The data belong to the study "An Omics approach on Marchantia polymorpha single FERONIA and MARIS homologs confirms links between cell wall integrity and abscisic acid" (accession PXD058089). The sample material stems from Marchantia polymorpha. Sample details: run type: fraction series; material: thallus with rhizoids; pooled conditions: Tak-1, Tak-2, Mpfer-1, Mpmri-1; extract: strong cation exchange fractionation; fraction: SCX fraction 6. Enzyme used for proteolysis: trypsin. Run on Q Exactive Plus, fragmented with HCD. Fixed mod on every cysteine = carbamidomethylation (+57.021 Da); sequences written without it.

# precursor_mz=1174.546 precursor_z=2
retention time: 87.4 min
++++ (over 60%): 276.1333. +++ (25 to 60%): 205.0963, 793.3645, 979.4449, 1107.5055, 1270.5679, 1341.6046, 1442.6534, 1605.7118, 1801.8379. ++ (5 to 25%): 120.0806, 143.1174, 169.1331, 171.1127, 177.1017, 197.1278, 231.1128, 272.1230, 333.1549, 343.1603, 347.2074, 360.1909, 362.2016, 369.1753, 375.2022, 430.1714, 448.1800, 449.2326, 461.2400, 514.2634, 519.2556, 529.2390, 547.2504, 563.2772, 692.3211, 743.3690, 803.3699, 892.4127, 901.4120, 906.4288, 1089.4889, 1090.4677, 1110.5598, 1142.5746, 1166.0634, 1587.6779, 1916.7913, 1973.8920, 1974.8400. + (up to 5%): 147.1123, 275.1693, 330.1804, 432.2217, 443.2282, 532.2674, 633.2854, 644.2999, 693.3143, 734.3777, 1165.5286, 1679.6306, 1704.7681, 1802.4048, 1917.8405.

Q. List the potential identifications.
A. GFAVGDPVYTAYQWTENSSGAK (high, 99%)

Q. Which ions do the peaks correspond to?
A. 120.0806 (imm. F); 143.1174 (AV-CO internal); 147.1123 (y1); 169.1331 (PV-CO internal); 171.1127 (AV internal); 177.1017 (a2); 197.1278 (PV internal); 205.0963 (b2); 272.1230 (VGD internal); 275.1693 (y3); 276.1333 (b3); 343.1603 (AVGD internal); 347.2074 (a4); 360.1909 (PVY internal); 362.2016 (y4); 369.1753 (VGDP internal); 375.2022 (b4); 432.2217 (b5); 449.2326 (y5); 461.2400 (PVYT internal); 519.2556 (a6); 529.2390 (b6-H2O); 547.2504 (b6); 563.2772 (y6); 644.2999 (b7); 692.3211 (y7); 743.3690 (b8); 793.3645 (y8); 803.3699 (y14(2+)); 892.4127 (y16-H2O(2+)); 901.4120 (y16(2+)); 906.4288 (b9); 979.4449 (y9); 1089.4889 (y10-H2O); 1090.4677 (y10-NH3); 1107.5055 (y10); 1165.5286 (prec-H2O(2+)); 1270.5679 (y11); 1341.6046 (y12); 1442.6534 (y13); 1605.7118 (y14); 1704.7681 (y15); 1801.8379 (y16); 1973.8920 (y18)

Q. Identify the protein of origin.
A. Uncharacterized protein (Mp_7g06490, A0AAF6BWS5), residues 26 to 47.